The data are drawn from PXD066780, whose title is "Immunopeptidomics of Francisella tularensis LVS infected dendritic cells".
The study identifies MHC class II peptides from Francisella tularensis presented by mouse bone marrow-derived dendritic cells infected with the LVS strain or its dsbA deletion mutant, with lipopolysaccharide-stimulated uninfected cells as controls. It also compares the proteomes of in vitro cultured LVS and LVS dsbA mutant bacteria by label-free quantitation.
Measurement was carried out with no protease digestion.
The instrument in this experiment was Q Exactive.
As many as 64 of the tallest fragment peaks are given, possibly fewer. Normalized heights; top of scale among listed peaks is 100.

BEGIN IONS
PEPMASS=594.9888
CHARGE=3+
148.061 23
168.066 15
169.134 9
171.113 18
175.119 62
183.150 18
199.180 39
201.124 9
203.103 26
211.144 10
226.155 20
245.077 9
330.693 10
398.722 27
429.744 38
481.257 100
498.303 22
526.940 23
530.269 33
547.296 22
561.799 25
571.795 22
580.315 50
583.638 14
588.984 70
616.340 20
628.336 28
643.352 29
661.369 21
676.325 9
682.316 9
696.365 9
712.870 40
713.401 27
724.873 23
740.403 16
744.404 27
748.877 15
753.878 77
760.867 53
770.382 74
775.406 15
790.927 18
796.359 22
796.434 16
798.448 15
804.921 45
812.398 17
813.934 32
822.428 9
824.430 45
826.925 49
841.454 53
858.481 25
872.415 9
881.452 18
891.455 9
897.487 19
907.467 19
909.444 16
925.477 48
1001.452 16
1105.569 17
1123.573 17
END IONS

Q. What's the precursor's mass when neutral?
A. Take the m/z, subtract 1.00728, multiply what remains by 3, and you get 1781.945 Da.

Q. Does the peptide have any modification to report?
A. No.

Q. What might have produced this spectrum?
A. ILDRYYTPTISRER (99%)

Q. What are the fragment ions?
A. 175.119 [y(1)] | 199.180 [a(2)] | 201.124 [int(IS)] | 330.693 [y(5)++] | 429.744 [y(7)++] | 481.257 [y(11)+++] | 498.303 [b(4)] | 530.269 [y(4)-NH3] | 547.296 [y(4)] | 561.799 [y(9)++] | 588.984 [precursor-H2O+++] | 643.352 [b(5)-H2O] | 661.369 [b(5)] | 712.870 [y(11)-NH3++] | 740.403 [b(12)++] | 744.404 [y(6)-NH3] | 770.382 [y(12)-NH3++] | 796.434 [a(6)] | 804.921 [b(13)++] | 824.430 [b(6)] | 826.925 [y(13)-NH3++] | 841.454 [y(7)-NH3] | 858.481 [y(7)] | 897.487 [a(7)] | 907.467 [b(7)-H2O] | 925.477 [b(7)] | 1105.569 [b(9)-H2O] | 1123.573 [b(9)]